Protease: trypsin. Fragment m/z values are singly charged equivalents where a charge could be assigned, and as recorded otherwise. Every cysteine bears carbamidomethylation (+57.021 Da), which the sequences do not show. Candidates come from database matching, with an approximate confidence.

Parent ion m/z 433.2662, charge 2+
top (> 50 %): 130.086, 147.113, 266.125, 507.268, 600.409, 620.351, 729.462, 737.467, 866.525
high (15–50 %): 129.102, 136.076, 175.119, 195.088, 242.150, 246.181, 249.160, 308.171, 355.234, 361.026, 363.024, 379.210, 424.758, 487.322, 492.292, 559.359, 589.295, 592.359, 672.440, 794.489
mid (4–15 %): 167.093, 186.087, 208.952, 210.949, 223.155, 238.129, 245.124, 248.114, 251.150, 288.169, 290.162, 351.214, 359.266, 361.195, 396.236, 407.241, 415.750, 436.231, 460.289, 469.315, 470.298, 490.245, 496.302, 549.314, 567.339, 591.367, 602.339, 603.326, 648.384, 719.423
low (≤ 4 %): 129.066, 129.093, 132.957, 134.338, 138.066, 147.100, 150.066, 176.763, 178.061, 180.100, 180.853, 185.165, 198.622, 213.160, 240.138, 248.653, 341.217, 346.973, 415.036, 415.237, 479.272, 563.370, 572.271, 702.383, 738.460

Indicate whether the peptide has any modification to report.
The answer is no.

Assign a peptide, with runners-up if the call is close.
AGHLQLVK (0.99)

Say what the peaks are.
b2+ = 129.07; y1-H2O+ = 129.10; y1-NH3+ = 130.09; y1+ = 147.11; int GH-CO = 167.09; int LV-CO = 185.17; int GH = 195.09; int LV = 213.16; int HL-CO = 223.16; a3+ = 238.13; int LQ = 242.15; y2+ = 246.18; b3-H2O+ = 248.11; int HL = 251.15; b3+ = 266.13; int GHL = 308.17; int QLV = 341.22; a4+ = 351.21; int LQL = 355.23; y3+ = 359.27; b4-H2O+ = 361.20; b4+ = 379.21; int GHLQ = 436.23; y4-H2O+ = 469.32; y4-NH3+ = 470.30; a5+ = 479.27; y4+ = 487.32; b5-NH3+ = 490.25; int HLQL = 492.29; b5+ = 507.27; a6+ = 592.36; y5+ = 600.41; b6-H2O+ = 602.34; b6-NH3+ = 603.33; b6+ = 620.35; b7+ = 719.42; y6+ = 737.47; y7+ = 794.49